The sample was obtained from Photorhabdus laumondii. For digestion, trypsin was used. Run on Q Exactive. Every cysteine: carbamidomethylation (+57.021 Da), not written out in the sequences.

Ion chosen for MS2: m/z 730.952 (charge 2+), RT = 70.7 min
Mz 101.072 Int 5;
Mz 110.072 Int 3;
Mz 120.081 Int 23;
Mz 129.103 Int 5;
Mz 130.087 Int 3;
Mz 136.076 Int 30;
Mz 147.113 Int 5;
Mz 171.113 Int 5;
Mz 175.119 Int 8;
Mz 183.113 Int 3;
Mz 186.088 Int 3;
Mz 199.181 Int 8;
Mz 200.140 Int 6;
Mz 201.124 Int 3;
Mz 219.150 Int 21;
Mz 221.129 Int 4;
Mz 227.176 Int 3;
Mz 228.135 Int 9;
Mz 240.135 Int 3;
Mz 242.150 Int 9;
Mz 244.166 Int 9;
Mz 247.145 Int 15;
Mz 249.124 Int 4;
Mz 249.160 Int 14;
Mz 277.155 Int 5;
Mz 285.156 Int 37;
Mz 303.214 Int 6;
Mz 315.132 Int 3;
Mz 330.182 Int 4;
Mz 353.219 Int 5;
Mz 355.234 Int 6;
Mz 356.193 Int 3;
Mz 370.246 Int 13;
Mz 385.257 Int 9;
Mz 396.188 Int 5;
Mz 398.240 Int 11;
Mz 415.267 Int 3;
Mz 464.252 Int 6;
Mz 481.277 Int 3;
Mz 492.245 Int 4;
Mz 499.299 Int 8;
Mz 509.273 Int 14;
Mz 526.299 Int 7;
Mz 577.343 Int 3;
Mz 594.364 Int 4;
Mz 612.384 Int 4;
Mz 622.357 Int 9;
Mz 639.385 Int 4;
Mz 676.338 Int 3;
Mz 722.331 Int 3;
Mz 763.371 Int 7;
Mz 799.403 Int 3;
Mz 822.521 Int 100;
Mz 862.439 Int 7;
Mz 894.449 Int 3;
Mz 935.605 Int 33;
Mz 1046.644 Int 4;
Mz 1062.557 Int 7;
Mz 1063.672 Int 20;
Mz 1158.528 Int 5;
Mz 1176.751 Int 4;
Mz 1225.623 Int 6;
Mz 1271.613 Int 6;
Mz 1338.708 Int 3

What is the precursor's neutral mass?
1459.889 Da, i.e. (m/z − 1.00728) × 2.

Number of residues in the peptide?
The peptide has 13 residues.

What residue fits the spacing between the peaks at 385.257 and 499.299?
The gap comes to 114.042. The residue that fits is asparagine (N), residue mass 114.043.

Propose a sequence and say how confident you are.
LGNLQLPLLNPLR, firm

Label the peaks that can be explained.
Imm-Q at 101.072, b2 at 171.113, y1 at 175.119, int LL-CO at 199.181, int NL-CO at 200.140, int LL at 227.176, int NL at 228.135, int LQ at 242.150, b3 at 285.156, int LQL at 355.234, int NLQ at 356.193, a4 at 370.246, y3 at 385.257, b4 at 398.240, y4 at 499.299, b5-NH3 at 509.273, b5 at 526.299, y5 at 612.384, b6-NH3 at 622.357, b6 at 639.385, y7 at 822.521, y8 at 935.605, y9-NH3 at 1046.644, y9 at 1063.672, y10 at 1176.751

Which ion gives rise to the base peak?
At m/z 822.521 the ion is y7, which denotes the last 7 residues (PLLNPLR), charge 1+.

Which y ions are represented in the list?
y1, y3, y4, y5, y7, y8, y9 and y10.